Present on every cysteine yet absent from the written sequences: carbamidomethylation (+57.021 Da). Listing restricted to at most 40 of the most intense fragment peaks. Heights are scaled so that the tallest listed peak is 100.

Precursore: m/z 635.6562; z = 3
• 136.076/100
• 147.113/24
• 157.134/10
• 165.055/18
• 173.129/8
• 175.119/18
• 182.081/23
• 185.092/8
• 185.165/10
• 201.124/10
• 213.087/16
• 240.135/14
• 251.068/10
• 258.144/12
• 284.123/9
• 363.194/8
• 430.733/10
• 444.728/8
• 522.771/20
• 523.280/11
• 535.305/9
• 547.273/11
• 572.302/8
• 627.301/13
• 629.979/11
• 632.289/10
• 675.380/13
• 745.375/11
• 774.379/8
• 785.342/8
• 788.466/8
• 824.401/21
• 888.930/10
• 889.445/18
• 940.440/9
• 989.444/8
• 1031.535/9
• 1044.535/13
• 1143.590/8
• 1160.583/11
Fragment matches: 147.113 y1 +K, 547.273 y5, 1031.535 y9, 1160.583 y10 +E, 824.401 y15(2+), 888.930 y16(2+) +E, 258.144 b2 +KE, 632.289 b6, 745.375 b7 +L, 989.444 b9 +ED, 240.135 b2-18, 629.979 p-17(3+)
Rank 1: KETDASLEDQLKEAAEK, 99%
Mods: none | Theoretical neutral mass: 1903.9375 Da | Precursor error: +4.9 ppm | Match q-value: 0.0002 | Precursor neutral mass: 1903.947 Da | Residues whose order the peaks leave open: T3-S6, Q10-K12, E13-E16

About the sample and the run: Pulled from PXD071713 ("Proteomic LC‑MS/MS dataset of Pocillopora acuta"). Species sampled: Pocillopora acuta. Recorded for this sample: material: whole larvae (pool of 10); time: planula larva. Protein digestion was performed with trypsin. These are HCD spectra acquired on Q Exactive HF.